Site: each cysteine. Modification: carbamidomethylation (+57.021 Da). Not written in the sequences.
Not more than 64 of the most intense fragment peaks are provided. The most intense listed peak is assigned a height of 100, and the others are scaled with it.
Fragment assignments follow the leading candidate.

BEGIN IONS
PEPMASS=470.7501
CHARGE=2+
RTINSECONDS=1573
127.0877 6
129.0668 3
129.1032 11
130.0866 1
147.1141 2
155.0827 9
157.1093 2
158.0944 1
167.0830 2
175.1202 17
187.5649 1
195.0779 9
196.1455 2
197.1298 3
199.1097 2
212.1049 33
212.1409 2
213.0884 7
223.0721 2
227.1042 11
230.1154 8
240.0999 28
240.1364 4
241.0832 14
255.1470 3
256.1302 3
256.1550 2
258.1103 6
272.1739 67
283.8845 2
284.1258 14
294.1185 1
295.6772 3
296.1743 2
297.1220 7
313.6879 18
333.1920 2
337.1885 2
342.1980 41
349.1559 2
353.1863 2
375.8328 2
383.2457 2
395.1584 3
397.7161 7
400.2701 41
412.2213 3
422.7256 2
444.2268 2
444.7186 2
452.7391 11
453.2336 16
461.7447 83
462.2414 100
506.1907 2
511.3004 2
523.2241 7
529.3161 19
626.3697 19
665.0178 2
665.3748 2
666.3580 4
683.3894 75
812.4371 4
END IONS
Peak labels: y1 +R 175.12; y2 +P 272.17; y3 +K 400.27; y4 +E 529.32; y5 +P 626.37; y5 2+ 313.69; y6 +G 683.39; y6 2+ 342.20; y7 +E 812.44; b2 +QE 258.11; y1-H2O 157.11; y1-NH3 158.09; y2-NH3 255.15; y3-NH3 383.25; y4-H2O 511.30; y4-H2O 2+ 256.16; y6-H2O 665.37; y6-NH3 666.36; y6-H2O 2+ 333.19; y7-H2O 2+ 397.72; b2-H2O 240.10; b2-NH3 241.08; b3-H2O 297.12; b4-NH3 395.16; b5-H2O 523.22; a2 230.12; precursor-H2O 2+ 461.74; precursor-NH3 2+ 462.24; internal GP-CO 127.09; internal GP 155.08; internal PE-CO 199.11; internal PE 227.10; internal EGP 284.13; internal GPEK 412.22
Candidate: QEGPEKPR
Probability: 99%
Formula: C39H65N13O14; Monoisotopic mass: 939.4774 Da; Explained intensity: 82%; Backbone bonds with an ion: 7 of 7; Source protein: Docking protein 2 (DOK2, O60496); Observed mass: 939.486 Da

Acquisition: Sample origin: Homo sapiens. Fragmentation by HCD.